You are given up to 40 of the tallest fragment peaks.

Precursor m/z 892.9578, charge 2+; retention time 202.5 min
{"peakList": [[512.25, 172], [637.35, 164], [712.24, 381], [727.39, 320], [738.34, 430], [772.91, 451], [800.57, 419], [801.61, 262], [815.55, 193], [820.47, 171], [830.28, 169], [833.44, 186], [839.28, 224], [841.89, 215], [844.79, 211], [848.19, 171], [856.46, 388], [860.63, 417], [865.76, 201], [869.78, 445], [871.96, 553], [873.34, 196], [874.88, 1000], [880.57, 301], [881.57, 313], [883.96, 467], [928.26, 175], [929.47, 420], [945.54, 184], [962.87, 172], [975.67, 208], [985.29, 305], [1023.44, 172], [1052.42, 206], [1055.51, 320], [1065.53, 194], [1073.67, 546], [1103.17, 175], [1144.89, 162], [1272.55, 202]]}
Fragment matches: y5 = 512.25, y7 = 712.24, b6 = 800.57, b6 iso1 = 801.61, y9 = 856.46, precursor-H2O++ = 883.96, b7 = 929.47, y10 = 985.29, b9-H2O = 1055.51, b9 = 1073.67, y13 = 1272.55
Peptide matches:
* [+229.1629]-AVISTVEGSSLDSSGF: 0.80
Precursor neutral mass: 1783.901 Da

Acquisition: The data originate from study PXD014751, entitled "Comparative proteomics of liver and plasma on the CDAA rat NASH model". Sample species: Rattus norvegicus. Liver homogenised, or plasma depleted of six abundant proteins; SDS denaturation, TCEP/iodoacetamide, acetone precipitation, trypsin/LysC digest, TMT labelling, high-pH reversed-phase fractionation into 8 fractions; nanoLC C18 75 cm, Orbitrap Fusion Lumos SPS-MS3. Sample details: strain: Han Wistar (RjHan:WI); time: 12 weeks on diet; diet: CDAA and CSAA animals mixed in one TMT plex. The digestion used trypsin. Acquisition details: instrument Orbitrap Fusion Lumos, fragmentation CID. Fragment masses are of low resolution, good to about 0.5 m/z.